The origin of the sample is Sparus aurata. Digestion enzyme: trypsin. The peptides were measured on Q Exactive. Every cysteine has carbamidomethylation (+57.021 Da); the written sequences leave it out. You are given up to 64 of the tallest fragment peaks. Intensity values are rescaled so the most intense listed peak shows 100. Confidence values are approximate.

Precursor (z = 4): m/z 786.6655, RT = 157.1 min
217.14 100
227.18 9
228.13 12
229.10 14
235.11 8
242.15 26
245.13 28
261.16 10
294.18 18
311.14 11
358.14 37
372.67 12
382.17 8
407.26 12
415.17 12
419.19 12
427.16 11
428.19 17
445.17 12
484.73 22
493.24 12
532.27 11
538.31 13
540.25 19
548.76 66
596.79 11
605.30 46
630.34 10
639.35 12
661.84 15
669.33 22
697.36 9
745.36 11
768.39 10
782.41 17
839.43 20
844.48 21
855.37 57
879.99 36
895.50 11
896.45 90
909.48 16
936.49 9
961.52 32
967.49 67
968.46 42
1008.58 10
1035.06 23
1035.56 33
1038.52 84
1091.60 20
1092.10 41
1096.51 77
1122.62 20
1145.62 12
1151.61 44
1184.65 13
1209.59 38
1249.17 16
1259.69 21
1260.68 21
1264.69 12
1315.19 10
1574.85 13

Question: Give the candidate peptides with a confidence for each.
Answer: MLSSPMESVLFYAITTLHNLLLHQEGAK - firm

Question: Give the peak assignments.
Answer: 532.27 -> y(5) | 669.33 -> y(6) | 782.41 -> y(7) | 895.50 -> y(8) | 1008.58 -> y(9) | 1122.62 -> y(10) | 1259.69 -> y(11) | 630.34 -> y(11)(2+) | 1574.85 -> y(14) | 844.48 -> y(15)(2+) | 879.99 -> y(16)(2+) | 961.52 -> y(17)(2+) | 1035.06 -> y(18)(2+) | 1091.60 -> y(19)(2+) | 1184.65 -> y(21)(2+) | 1249.17 -> y(22)(2+) | 245.13 -> b(2) | 217.14 -> a(2) | 358.14 -> int. PME | 382.17 -> int. FYA | 445.17 -> int. SPME | 1035.56 -> y(18)(2+) 13C | 1092.10 -> y(19)(2+) 13C
Another precursor seems to contribute: NYHPNTQIQILAAGAETMLFK [z=3] - 294.18 -> y(2) | 407.26 -> y(3) | 415.17 -> b(3) | 538.31 -> y(4) | 639.35 -> y(5) | 768.39 -> y(6) | 839.43 -> y(7) | 855.37 -> b(7) | 896.45 -> y(8) | 967.49 -> y(9) | 968.46 -> b(8) | 1038.52 -> y(10) | 1096.51 -> b(9) | 1151.61 -> y(11) | 1209.59 -> b(10) | 1264.69 -> y(12)